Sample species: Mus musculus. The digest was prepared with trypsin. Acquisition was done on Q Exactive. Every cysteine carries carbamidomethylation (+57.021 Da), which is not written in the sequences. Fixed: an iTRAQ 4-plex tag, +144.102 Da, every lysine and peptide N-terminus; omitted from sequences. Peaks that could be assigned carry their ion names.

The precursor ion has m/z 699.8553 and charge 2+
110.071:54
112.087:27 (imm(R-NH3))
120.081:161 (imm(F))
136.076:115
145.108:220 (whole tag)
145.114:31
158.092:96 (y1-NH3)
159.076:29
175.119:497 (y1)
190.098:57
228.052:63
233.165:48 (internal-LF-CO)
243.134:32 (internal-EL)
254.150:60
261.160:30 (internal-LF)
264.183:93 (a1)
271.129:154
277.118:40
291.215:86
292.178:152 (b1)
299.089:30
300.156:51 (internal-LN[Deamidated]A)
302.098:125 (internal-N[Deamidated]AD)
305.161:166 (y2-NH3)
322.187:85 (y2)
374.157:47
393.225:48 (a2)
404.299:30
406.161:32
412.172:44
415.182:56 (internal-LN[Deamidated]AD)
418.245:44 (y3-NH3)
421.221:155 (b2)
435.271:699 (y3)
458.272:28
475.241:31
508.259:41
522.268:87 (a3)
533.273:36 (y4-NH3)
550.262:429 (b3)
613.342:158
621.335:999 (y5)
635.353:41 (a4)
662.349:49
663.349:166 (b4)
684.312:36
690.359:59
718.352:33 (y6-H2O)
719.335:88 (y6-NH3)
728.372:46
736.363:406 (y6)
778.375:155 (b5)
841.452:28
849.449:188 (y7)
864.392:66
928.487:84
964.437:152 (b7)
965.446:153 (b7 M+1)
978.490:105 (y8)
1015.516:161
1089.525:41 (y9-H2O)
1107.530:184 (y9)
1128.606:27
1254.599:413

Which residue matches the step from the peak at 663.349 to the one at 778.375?
Difference 115.026, in line with asparagine (N) with deamidation (residue mass 115.027).

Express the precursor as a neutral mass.
1397.696 Da, calculated as (m/z − 1.00728) × 2.

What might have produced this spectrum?
FEELN[Deamidated]ADLFR
P(correct): 99%

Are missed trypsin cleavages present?
It has none.

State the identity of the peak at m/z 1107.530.
Assignment for m/z 1107.530: y9, i.e. the last 9 residues (EELNADLFR), charge 1+.